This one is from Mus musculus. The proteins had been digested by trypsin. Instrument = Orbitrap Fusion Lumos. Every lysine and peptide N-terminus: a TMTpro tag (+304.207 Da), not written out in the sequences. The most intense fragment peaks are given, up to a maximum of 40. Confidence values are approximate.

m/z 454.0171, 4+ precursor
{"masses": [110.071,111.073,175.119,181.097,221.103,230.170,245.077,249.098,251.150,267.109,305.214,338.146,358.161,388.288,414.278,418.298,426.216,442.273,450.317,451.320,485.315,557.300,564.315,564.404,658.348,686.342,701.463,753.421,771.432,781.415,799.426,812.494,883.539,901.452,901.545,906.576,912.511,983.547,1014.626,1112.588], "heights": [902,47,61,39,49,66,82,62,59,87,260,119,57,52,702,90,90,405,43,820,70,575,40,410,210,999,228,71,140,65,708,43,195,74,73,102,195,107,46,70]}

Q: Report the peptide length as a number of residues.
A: 10 residues.

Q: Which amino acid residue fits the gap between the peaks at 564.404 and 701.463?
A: That is a gap of 137.059, so it matches histidine (H) (residue mass 137.059).

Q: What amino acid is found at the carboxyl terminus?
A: Lysine [K].

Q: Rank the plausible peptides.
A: HDELLAEHIK, 0.99

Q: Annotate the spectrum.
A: [(110.071, "imm H"), (111.073, "imm H isotope"), (245.077, "internal-DE"), (249.098, "internal-EH-H2O"), (251.150, "internal-HI"), (267.109, "internal-EH"), (305.214, "tag ion"), (338.146, "internal-AEH"), (358.161, "internal-DEL"), (414.278, "a1"), (442.273, "b1"), (451.320, "y1"), (557.300, "b2"), (564.404, "y2"), (658.348, "a3"), (686.342, "b3"), (701.463, "y3"), (771.432, "a4"), (781.415, "b4-H2O"), (799.426, "b4"), (812.494, "y4-H2O"), (883.539, "y5-H2O"), (901.545, "y5"), (912.511, "b5"), (983.547, "b6"), (1014.626, "y6"), (1112.588, "b7")]

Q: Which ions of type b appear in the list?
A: b1, b2, b3, b4, b5, b6 and b7.

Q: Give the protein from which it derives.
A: Integrator complex subunit 3 (Ints3, Q7TPD0), residues 882 to 891.

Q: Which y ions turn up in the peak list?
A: y1, y2, y3, y5 and y6.